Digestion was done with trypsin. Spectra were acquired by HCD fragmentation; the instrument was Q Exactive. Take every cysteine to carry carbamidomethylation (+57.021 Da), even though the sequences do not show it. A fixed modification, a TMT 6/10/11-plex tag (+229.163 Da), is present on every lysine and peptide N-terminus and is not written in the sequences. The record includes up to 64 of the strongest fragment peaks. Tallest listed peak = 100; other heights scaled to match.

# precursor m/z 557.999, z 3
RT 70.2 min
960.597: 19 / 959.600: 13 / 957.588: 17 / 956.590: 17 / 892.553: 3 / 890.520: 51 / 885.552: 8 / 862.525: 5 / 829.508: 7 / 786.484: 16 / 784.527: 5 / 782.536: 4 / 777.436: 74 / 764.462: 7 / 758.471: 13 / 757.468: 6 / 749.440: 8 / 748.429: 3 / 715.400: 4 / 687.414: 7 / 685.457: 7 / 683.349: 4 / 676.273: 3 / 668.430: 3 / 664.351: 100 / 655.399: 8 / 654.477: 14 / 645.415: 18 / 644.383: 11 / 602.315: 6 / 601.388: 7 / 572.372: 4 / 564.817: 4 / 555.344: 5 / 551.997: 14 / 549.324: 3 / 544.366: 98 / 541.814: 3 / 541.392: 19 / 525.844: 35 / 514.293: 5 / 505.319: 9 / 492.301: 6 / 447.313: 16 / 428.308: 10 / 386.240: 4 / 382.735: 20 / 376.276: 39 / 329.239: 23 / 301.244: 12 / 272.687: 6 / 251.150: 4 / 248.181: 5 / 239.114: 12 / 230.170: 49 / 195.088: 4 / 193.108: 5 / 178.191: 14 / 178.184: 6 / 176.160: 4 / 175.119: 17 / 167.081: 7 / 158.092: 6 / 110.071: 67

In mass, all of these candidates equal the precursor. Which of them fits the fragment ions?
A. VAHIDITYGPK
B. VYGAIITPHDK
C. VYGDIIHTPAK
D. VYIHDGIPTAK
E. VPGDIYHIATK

Option C. Matched b and y ions per candidate: 2 for A, 4 for B, 13 for C, 6 for D and 2 for E.

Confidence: 0.99
Peak labels: 110.071 = H immonium, 230.170 = tag ion, 239.114 = HT internal, 251.150 = IH internal, 272.687 = y3++, 301.244 = a1, 329.239 = b1, 376.276 = y1, 382.735 = y5-H2O++, 447.313 = y2, 492.301 = b2, 514.293 = b7++, 544.366 = y3, 549.324 = b3, 551.997 = prec-H2O+++, 564.817 = b8++, 645.415 = y4, 664.351 = b4, 749.440 = a5, 764.462 = y5-H2O, 777.436 = b5, 862.525 = a6, 890.520 = b6